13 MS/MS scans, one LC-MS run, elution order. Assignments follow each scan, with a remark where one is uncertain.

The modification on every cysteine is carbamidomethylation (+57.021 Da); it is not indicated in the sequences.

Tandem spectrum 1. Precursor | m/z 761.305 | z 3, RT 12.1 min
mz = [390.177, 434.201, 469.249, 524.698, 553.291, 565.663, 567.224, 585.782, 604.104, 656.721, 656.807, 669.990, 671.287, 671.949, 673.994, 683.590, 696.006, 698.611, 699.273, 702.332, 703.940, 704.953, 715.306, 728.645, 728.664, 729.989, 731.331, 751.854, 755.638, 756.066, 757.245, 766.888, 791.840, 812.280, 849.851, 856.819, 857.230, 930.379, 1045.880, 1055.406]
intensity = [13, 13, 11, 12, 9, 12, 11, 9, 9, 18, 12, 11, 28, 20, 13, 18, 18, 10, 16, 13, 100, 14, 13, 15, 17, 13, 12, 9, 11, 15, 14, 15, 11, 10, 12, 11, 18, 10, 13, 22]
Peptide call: ATPAQTPRS[Phospho]EDARSS[Phospho]PS[Phospho]QR (30%) or ATPAQT[Phospho]PRSEDARSS[Phospho]PS[Phospho]QR (10%) or AT[Phospho]PAQTPRSEDARSS[Phospho]PS[Phospho]QR (10%) or ATPAQTPRS[Phospho]EDARS[Phospho]SPS[Phospho]QR (5%) or something else (45%)
Neutral mass: 2280.893 Da
Annotation (best match):
469.249 → b5
524.698 → y8²⁺
567.224 → y4
703.940 → y17³⁺
728.645 → p-H3PO4³⁺
731.331 → b13²⁺
755.638 → p-NH3³⁺
856.819 → y13²⁺
1045.880 → b18-NH3²⁺
1055.406 → y17²⁺

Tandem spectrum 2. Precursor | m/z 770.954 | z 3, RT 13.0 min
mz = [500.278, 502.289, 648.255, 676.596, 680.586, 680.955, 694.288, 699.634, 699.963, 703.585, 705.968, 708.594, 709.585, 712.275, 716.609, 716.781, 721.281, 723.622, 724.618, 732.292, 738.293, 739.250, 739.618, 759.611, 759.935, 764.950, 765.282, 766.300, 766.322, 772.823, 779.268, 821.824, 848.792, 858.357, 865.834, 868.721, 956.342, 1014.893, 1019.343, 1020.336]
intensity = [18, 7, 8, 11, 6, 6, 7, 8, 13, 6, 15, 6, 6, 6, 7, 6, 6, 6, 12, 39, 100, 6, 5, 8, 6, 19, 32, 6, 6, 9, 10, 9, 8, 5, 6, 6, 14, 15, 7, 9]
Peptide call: unidentified
Neutral mass: 2309.840 Da

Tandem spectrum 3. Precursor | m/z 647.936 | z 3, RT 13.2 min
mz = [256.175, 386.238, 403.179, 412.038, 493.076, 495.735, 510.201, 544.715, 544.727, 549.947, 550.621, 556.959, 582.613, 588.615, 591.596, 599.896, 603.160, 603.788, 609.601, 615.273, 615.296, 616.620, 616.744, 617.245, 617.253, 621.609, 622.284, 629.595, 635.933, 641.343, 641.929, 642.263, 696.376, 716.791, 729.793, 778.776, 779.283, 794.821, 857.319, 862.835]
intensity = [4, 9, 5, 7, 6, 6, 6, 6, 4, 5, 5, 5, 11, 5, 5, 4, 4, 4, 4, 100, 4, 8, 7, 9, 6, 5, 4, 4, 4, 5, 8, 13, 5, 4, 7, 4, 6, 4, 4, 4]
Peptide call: unassigned
Neutral mass: 1940.786 Da

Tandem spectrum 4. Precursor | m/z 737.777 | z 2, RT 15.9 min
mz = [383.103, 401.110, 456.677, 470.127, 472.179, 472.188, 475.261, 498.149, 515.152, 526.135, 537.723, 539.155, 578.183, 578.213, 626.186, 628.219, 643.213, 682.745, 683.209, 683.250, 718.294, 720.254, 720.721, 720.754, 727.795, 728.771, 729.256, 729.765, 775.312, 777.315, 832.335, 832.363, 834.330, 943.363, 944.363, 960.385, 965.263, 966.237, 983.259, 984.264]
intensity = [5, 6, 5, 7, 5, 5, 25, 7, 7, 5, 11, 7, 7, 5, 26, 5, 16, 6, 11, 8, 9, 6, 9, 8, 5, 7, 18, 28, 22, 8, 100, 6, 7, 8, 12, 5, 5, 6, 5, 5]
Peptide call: TAGCCVQCS[Phospho]HGR selected as M+2 (40%) or something else (60%)
Neutral mass: 1473.539 Da (M+2 peak)
Annotation:
777.315 → b7

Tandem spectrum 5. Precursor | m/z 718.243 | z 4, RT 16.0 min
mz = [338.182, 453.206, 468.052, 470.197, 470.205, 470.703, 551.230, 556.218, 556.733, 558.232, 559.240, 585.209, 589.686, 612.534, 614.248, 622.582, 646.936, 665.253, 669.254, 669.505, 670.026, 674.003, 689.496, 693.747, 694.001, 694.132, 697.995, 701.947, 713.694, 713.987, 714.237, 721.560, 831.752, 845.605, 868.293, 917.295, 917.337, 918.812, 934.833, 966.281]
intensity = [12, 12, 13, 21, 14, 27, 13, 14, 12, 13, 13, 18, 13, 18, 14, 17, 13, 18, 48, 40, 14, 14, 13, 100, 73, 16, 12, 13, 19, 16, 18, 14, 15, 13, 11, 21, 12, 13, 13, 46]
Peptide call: RNSDRS[Phospho]EDGY[Phospho]HS[Phospho]DGDYGEHDYR (15%) or RNS[Phospho]DRSEDGY[Phospho]HS[Phospho]DGDYGEHDYR (15%) or RNS[Phospho]DRS[Phospho]EDGY[Phospho]HSDGDYGEHDYR (10%) or something else (60%)
Neutral mass: 2868.943 Da
Annotation (best match):
338.182 → y2
453.206 → y3
470.205 → y7²⁺
556.218 → y9²⁺
693.747 → p-H3PO4⁴⁺
694.001 → p-H3PO4⁴⁺+i
713.987 → p-NH3⁴⁺
714.237 → p-NH3⁴⁺+i
917.295 → b15-H3PO4²⁺
966.281 → b15²⁺

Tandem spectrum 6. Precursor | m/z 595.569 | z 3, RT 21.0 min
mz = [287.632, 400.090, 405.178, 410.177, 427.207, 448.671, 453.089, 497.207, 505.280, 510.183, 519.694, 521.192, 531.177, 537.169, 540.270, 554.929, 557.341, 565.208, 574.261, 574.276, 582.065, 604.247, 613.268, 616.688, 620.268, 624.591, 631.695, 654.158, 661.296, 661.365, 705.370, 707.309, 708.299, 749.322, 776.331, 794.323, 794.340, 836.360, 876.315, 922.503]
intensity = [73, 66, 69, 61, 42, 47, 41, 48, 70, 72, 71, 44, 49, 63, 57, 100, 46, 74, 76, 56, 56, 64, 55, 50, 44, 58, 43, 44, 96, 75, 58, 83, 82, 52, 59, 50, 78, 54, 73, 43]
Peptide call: GRENYSSYS[Phospho]SFSSPH (40%) or GRENYSSY[Phospho]SSFSSPH (20%) or something else (40%)
Neutral mass: 1783.685 Da
Annotation (best match):
287.632 → y5²⁺
574.261 → y5
620.268 → b5
661.296 → y6
707.309 → b6
776.331 → b7-H2O
794.340 → b7

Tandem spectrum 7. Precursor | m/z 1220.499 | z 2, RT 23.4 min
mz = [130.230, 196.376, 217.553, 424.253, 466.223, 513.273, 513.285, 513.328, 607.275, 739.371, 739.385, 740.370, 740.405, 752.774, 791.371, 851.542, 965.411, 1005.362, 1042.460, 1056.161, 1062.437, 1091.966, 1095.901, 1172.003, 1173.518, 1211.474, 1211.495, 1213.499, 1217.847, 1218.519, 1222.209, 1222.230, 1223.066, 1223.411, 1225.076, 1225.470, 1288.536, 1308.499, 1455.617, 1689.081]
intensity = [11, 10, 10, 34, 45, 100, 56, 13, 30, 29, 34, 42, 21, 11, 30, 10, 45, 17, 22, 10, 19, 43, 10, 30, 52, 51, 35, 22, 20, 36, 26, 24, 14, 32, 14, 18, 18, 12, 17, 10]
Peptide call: EEGPPPPSPDGASS[Phospho]DAEPEPPSGR selected as M+1 (35%) or EEGPPPPSPDGAS[Phospho]SDAEPEPPSGR selected as M+1 (15%) or something else (50%)
Neutral mass: 2438.983 Da (M+1 peak)
Annotation (best match):
513.273 → y5
607.275 → b6
739.371 → y7
740.370 → y7+i
791.371 → b8
965.411 → y19²⁺
1042.460 → b11-H2O
1062.437 → y21²⁺
1211.495 → p-NH3²⁺
1218.519 → b13
1308.499 → y12

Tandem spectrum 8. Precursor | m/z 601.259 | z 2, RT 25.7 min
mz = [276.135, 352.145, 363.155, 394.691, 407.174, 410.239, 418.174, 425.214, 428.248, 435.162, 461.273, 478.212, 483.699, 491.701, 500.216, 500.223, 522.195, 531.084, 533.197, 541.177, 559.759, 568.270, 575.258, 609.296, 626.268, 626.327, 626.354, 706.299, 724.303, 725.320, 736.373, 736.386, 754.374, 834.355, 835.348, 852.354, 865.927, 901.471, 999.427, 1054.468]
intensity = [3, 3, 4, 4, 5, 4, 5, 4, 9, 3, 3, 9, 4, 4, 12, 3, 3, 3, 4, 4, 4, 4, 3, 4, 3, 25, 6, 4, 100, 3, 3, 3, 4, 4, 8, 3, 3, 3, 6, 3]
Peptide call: AMFQPSS[Phospho]PTR (60%) or AMFQPS[Phospho]SPTR (10%) or AMFQPSSPT[Phospho]R (5%) or something else (25%)
Neutral mass: 1200.503 Da
Annotation (best match):
276.135 → internal FQ
407.174 → internal MFQ
418.174 → y7-NH3²⁺
478.212 → b4
491.701 → y8-NH3²⁺
500.216 → y8²⁺
575.258 → b5
626.327 → y6-H3PO4
706.299 → y6-H2O
724.303 → y6
754.374 → y7-H3PO4
834.355 → y7-H2O
835.348 → y7-NH3
852.354 → y7
999.427 → y8

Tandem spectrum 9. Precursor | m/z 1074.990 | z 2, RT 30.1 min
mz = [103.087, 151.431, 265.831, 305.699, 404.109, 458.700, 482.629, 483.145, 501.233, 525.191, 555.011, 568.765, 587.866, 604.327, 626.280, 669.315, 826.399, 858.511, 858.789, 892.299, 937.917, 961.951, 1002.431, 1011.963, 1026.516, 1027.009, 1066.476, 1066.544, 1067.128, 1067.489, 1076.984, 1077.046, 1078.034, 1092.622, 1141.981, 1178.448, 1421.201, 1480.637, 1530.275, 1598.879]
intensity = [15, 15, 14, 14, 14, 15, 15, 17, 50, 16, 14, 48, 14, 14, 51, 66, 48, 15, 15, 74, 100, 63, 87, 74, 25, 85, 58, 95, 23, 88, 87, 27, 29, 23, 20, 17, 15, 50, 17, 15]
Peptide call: none found
Neutral mass: 2147.965 Da

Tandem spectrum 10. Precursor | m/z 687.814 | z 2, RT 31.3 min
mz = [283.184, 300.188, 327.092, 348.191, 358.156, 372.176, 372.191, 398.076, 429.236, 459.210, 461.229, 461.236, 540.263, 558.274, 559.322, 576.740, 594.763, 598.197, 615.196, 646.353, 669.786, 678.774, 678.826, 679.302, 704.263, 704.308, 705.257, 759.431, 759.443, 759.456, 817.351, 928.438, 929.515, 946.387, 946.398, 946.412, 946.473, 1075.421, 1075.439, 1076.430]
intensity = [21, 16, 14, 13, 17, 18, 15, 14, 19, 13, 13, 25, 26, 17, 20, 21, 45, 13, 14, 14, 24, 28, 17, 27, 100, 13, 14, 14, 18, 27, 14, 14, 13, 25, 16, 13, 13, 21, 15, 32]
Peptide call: no confident match
Neutral mass: 1373.613 Da

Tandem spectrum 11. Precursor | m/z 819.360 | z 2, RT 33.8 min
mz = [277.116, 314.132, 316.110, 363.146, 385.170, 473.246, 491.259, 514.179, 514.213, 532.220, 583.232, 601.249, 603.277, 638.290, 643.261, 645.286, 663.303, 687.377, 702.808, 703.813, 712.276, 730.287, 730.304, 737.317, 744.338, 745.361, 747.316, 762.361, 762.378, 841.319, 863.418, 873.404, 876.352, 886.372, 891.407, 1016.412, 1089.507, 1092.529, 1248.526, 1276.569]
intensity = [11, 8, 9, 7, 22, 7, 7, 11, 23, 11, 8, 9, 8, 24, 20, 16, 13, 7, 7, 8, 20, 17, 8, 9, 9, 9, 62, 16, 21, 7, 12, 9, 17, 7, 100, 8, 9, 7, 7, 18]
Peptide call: KSDSGSTSGGSKS[Phospho]QSR selected as M+2 (20%) or KSDSGSTSGGSKSQS[Phospho]R selected as M+2 (20%) or KSDSGSTSGGS[Phospho]KSQSR selected as M+2 (15%) or something else (45%)
Neutral mass: 1636.705 Da (M+2 peak)
Annotation (best match):
314.132 → b3-NH3
601.249 → y12-NH3²⁺
645.286 → b7-H2O
663.303 → b7
886.372 → y8
1276.569 → b14-H3PO4

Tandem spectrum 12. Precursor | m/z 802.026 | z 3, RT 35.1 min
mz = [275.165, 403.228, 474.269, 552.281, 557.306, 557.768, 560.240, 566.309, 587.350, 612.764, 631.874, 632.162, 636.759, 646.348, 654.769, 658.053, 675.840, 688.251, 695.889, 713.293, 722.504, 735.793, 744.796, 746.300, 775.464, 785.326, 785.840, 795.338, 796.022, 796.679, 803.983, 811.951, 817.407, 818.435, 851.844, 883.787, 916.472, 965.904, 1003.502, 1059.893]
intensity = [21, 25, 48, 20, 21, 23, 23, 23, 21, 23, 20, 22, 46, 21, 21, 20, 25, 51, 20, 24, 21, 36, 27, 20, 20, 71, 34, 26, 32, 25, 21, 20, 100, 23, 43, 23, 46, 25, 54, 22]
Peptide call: KPDYLPY[Phospho]AEDESVDDLAQQK (45%) or KPDY[Phospho]LPYAEDESVDDLAQQK (40%)
Neutral mass: 2403.056 Da
Annotation (best match):
403.228 → y3
474.269 → y4
557.768 → y10-H2O²⁺
587.350 → y5
636.759 → b10²⁺
735.793 → b12-H2O²⁺
744.796 → b12²⁺
785.326 → b13-H2O²⁺
796.022 → p-H2O³⁺
817.407 → y7
851.844 → b14²⁺
916.472 → y8
965.904 → b16²⁺
1003.502 → y9

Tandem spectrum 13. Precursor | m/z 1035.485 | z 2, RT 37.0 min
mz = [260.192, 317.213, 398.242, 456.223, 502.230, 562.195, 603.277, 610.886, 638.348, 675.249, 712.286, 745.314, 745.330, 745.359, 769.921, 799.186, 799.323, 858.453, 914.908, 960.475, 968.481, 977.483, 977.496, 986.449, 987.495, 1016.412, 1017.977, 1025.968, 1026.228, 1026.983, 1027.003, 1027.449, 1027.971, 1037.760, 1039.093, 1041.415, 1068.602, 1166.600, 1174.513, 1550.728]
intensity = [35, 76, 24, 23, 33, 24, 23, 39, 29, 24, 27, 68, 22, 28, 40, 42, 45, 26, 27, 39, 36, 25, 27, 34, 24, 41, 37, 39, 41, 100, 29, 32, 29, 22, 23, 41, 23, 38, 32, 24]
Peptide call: QLMEQDASSS[Phospho]PSAQVIGLK selected as M+1 (35%) or QLMEQDASSSPS[Phospho]AQVIGLK selected as M+1 (10%) or QLMEQDASS[Phospho]SPSAQVIGLK selected as M+1 (10%) or something else (45%)
Neutral mass: 2068.955 Da (M+1 peak)
Annotation (best match):
260.192 → y2
317.213 → y3
502.230 → b4
745.314 → b6
799.323 → b7-NH3
1025.968 → p-H2O²⁺
1068.602 → y11-H3PO4
1166.600 → y11
1550.728 → y15-NH3

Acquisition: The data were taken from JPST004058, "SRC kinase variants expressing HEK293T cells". Sample source (organism): Homo sapiens. Recorded for this sample: strain: HEK293T; material: cell lysate; extract: TiO2 phosphopeptide enrichment. The peptides result from digestion with trypsin.